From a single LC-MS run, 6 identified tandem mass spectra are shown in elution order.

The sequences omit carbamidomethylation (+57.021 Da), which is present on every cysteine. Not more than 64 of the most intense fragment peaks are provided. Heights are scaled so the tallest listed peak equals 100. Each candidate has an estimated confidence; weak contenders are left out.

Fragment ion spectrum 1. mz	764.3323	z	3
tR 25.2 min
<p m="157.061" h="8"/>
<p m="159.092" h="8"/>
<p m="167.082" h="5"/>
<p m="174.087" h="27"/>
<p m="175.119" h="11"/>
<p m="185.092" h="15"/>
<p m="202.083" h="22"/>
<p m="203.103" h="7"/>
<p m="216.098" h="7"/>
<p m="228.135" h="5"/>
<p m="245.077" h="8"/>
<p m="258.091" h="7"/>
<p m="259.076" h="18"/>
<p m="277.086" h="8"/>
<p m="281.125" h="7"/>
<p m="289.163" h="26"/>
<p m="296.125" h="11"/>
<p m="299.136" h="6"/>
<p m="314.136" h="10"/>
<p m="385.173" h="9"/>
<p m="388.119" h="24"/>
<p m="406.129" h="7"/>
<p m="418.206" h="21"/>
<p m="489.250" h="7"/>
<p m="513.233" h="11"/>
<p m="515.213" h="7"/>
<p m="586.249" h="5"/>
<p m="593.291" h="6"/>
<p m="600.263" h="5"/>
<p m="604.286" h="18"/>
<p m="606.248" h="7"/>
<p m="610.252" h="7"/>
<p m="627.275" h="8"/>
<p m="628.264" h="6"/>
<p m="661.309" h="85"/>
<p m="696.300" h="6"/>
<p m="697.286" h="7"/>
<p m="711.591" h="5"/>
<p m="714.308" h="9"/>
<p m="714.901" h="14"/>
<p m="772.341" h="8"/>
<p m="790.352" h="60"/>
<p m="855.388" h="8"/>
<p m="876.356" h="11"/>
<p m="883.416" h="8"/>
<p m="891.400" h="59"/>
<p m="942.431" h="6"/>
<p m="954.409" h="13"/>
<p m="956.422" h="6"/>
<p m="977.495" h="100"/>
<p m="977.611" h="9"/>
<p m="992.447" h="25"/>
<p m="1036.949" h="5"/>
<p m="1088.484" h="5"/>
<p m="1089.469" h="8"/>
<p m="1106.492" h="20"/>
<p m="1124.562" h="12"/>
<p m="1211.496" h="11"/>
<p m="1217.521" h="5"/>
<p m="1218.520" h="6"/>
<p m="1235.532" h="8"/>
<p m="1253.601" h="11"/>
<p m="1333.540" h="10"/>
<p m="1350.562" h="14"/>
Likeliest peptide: NSPSEAQNLDENTTEGWENR, probability 0.99
Error: +0.7 ppm
Intensity explained: 65%
Order not fixed by the main ion series: N1-S2, S4-E5, N8-L9
Identified fragments: 159.092 (immonium W), 167.082 (internal SP-H2O), 174.087 (a2), 175.119 (y1), 185.092 (internal SP), 202.083 (b2), 203.103 (internal TT), 216.098 (internal NT), 228.135 (internal NL), 245.077 (internal DE), 281.125 (b3-H2O), 289.163 (y2), 296.125 (internal PSE-H2O), 299.136 (b3), 314.136 (internal PSE), 385.173 (internal PSEA), 418.206 (y3), 513.233 (internal PSEAQ), 515.213 (b5), 586.249 (b6), 604.286 (y4), 627.275 (internal PSEAQN), 661.309 (y5), 696.300 (b7-H2O), 697.286 (b7-NH3), 714.308 (b7), 772.341 (y6-H2O), 790.352 (y6), 891.400 (y7), 992.447 (y8), 1036.949 (y18-NH3^2+), 1088.484 (y9-H2O), 1089.469 (y9-NH3), 1106.492 (y9), 1217.521 (y10-H2O), 1218.520 (y10-H2O M+1), 1235.532 (y10), 1333.540 (y11-NH3), 1350.562 (y11)

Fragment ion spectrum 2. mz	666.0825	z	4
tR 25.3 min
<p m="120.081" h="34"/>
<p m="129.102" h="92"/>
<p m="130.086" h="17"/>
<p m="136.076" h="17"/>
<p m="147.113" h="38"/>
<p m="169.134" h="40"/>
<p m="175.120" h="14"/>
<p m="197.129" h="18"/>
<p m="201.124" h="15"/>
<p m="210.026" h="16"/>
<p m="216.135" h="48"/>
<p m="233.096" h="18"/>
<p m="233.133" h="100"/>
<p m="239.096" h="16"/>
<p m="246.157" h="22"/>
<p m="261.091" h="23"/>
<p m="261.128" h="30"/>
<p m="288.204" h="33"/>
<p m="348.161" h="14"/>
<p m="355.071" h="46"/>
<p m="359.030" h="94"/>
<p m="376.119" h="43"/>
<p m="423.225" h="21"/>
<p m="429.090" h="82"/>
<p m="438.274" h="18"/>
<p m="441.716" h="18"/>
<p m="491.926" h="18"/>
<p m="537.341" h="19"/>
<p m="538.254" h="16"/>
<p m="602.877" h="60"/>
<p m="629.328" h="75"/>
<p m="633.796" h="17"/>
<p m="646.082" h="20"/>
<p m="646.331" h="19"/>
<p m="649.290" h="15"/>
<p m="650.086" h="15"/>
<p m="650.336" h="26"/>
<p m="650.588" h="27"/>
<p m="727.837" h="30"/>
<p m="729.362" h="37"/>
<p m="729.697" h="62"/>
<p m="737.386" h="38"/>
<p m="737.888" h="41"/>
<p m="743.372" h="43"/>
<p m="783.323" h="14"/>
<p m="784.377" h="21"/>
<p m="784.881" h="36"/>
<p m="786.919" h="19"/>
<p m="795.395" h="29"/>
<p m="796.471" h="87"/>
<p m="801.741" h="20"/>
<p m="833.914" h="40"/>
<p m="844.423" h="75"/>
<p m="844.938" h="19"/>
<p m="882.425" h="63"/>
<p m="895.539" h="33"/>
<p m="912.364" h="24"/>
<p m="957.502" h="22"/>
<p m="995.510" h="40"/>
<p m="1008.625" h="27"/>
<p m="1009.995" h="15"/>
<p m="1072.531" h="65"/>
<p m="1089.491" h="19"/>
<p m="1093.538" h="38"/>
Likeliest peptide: M[+15.9949]ISKPADSQDVHELVLSKEDFEK, probability 0.99
Error: +0.2 ppm
Intensity explained: 46%
Order not fixed by the main ion series: M1-I2, P5-D10, H12-E13, K18-E19, F21-E22
Identified fragments: 120.081 (immonium F), 129.102 (y1-H2O), 130.086 (y1-NH3), 147.113 (y1), 197.129 (b2-CH4SO), 233.133 (a2), 261.128 (b2), 348.161 (b3), 423.225 (y3), 441.716 (y7^2+), 491.926 (y12^3+), 538.254 (y4), 649.290 (y5-H2O), 650.086 (prec-CH4SO^4+), 650.336 (prec-CH4SO^4+ M+1), 650.588 (prec-CH4SO^4+ M+2), 727.837 (b13^2+), 729.362 (y19^3+), 729.697 (y19^3+ M+1), 737.386 (y12^2+), 737.888 (y12^2+ M+1), 784.377 (b14^2+), 784.881 (b14^2+ M+1), 786.919 (y13^2+), 795.395 (y6), 833.914 (b15^2+), 882.425 (y7), 995.510 (y8), 1089.491 (b10), 1093.538 (y19^2+)
Probable co-eluting peptide: MEDLTNPEDIR, 2+, precursor 666.81. Ions: 175.120 (y1), 261.091 (b2), 288.204 (y2), 376.119 (b3), 629.328 (y5), 743.372 (y6), 844.423 (y7), 957.502 (y8), 1072.531 (y9)

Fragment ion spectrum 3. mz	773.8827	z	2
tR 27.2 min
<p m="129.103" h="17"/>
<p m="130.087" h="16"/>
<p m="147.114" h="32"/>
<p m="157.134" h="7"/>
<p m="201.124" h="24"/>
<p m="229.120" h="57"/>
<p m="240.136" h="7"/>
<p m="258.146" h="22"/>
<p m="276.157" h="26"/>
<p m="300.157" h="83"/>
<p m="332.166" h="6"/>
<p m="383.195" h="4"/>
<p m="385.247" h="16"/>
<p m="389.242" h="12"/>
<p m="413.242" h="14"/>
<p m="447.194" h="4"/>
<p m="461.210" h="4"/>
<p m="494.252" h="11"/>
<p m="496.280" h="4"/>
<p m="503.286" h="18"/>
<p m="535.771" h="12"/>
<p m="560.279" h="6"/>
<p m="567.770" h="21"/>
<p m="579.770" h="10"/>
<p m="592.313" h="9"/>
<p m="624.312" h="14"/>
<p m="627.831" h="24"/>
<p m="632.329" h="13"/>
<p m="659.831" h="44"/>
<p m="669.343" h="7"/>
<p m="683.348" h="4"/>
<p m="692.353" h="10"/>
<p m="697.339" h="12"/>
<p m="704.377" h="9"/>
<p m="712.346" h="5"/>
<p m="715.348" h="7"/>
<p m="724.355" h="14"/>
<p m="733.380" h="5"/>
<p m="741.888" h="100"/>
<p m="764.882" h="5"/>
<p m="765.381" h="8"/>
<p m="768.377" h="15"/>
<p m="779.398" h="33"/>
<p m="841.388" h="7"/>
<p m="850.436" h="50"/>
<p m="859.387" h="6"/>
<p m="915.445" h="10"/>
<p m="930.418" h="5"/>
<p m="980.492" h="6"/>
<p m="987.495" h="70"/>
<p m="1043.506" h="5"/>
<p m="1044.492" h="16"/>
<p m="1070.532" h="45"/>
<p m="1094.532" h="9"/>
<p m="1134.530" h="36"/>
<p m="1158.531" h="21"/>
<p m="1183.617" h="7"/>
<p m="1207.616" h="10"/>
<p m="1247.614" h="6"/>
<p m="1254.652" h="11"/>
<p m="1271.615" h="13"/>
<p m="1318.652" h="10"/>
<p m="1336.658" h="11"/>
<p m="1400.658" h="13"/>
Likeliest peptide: VEAIM[+15.9949]HAFENLEK, probability 0.99
Error: +0.7 ppm
Intensity explained: 95%
Order not fixed by the main ion series: none
Identified fragments: 129.103 (y1-H2O), 130.087 (y1-NH3), 147.114 (y1), 201.124 (a2), 229.120 (b2), 258.146 (y2-H2O), 276.157 (y2), 300.157 (b3), 332.166 (internal AIM[+15.9949]), 385.247 (a4), 389.242 (y3), 413.242 (b4), 461.210 (internal EAIM[+15.9949]), 494.252 (y8^2+), 496.280 (b5-CH4SO), 503.286 (y4), 535.771 (y9-CH4SO^2+), 560.279 (b5), 567.770 (y9^2+), 579.770 (b10^2+), 592.313 (y10-CH4SO^2+), 624.312 (y10^2+), 627.831 (y11-CH4SO^2+), 632.329 (y5), 659.831 (y11^2+), 669.343 (a6), 692.353 (y12-CH4SO^2+), 697.339 (b6), 704.377 (b7-CH4SO), 715.348 (y12-H2O^2+), 724.355 (y12^2+), 741.888 (prec-CH4SO^2+), 764.882 (prec-H2O^2+), 765.381 (prec-NH3^2+), 768.377 (b7), 779.398 (y6), 850.436 (y7), 915.445 (b8), 980.492 (b9-CH4SO), 987.495 (y8), 1044.492 (b9), 1070.532 (y9-CH4SO), 1094.532 (b10-CH4SO), 1134.530 (y9), 1158.531 (b10), 1183.617 (y10-CH4SO), 1207.616 (b11-CH4SO), 1247.614 (y10), 1254.652 (y11-CH4SO), 1271.615 (b11), 1318.652 (y11), 1336.658 (b12-CH4SO), 1400.658 (b12)

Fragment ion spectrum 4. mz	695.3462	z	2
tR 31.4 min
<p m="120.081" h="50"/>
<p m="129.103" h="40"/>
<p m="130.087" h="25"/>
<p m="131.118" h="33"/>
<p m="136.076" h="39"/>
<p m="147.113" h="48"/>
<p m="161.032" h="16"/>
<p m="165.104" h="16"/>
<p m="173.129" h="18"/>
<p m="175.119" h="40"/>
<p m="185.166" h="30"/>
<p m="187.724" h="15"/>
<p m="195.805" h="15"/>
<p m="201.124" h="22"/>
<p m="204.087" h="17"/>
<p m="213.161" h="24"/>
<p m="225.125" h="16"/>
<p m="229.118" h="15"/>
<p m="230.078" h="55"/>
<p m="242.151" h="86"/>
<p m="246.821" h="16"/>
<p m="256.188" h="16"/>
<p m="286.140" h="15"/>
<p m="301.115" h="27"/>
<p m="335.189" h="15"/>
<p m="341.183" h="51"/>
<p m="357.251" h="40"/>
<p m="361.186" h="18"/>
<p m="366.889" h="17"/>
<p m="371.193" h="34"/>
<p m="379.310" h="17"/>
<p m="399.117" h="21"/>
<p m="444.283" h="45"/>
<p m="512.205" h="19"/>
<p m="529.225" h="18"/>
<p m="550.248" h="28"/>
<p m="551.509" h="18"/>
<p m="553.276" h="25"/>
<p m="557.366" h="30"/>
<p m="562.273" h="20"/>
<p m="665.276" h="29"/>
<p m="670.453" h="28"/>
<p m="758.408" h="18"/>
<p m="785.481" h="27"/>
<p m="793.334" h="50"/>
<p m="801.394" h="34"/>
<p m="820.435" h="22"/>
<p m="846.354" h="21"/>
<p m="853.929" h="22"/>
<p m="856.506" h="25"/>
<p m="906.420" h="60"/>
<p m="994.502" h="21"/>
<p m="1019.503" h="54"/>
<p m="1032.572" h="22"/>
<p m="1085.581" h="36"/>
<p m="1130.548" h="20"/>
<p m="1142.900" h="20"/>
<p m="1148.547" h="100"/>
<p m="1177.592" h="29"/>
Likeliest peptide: LQELLQDCGWK, probability 0.99
Error: +1.4 ppm
Intensity explained: 33%
Order not fixed by the main ion series: L1-Q2, C8-W10
Identified fragments: 129.103 (y1-H2O), 130.087 (y1-NH3), 147.113 (y1), 225.125 (b2-NH3), 242.151 (b2), 371.193 (b3), 550.248 (y4), 665.276 (y5), 793.334 (y6), 906.420 (y7), 1019.503 (y8), 1148.547 (y9)

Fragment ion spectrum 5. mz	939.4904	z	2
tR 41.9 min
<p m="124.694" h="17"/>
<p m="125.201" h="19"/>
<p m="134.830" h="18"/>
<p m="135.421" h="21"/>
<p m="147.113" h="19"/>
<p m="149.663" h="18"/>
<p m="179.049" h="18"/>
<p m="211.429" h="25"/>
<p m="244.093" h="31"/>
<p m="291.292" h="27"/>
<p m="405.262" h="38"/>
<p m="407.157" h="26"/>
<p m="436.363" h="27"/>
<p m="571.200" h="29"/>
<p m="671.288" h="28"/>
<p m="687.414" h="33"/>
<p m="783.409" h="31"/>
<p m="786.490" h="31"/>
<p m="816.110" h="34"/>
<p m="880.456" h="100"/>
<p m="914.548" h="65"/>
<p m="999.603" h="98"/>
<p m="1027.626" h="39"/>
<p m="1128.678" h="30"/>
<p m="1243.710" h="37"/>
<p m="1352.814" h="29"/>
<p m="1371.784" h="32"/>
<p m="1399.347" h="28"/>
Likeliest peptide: ENYTQNTIQVAIQSLR, probability 0.90
Error: +1.0 ppm
Intensity explained: 27%
Order not fixed by the main ion series: E1-N2, T4-N6, A11-R16
Identified fragments: 244.093 (b2), 407.157 (b3), 687.414 (y6), 786.490 (y7), 914.548 (y8), 1027.626 (y9), 1128.678 (y10)

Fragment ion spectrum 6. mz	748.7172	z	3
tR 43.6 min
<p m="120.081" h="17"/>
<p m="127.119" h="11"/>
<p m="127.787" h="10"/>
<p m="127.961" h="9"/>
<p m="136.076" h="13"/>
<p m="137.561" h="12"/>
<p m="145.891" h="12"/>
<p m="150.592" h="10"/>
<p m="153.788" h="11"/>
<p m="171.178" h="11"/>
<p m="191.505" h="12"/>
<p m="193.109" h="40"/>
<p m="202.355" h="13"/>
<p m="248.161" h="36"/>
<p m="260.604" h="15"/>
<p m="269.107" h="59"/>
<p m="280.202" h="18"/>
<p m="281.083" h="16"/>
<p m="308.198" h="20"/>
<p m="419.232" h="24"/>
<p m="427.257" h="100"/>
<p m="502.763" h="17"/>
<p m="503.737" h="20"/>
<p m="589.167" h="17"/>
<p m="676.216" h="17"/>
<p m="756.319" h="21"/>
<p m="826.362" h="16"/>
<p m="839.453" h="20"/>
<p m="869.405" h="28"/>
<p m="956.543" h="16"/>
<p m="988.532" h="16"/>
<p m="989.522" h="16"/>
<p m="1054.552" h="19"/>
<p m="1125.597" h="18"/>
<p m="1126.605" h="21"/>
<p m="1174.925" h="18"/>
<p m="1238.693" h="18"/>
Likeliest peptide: HMIADGMIHLCIYAVSAITK, probability 0.90
Error: +1.5 ppm
Intensity explained: 33%
Order not fixed by the main ion series: H1-M2, I3-M7, C11-I18, T19-K20
Identified fragments: 136.076 (immonium Y), 248.161 (y2), 269.107 (b2), 503.737 (b9^2+), 756.319 (b7), 869.405 (b8), 988.532 (y18^2+), 1125.597 (y10), 1126.605 (y10 M+1), 1238.693 (y11)

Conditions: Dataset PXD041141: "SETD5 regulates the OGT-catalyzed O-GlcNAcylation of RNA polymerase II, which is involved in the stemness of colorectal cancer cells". Source species: Homo sapiens. The protease used was trypsin. Mass spectrometer: Orbitrap Fusion Lumos. Fragmentation method: HCD.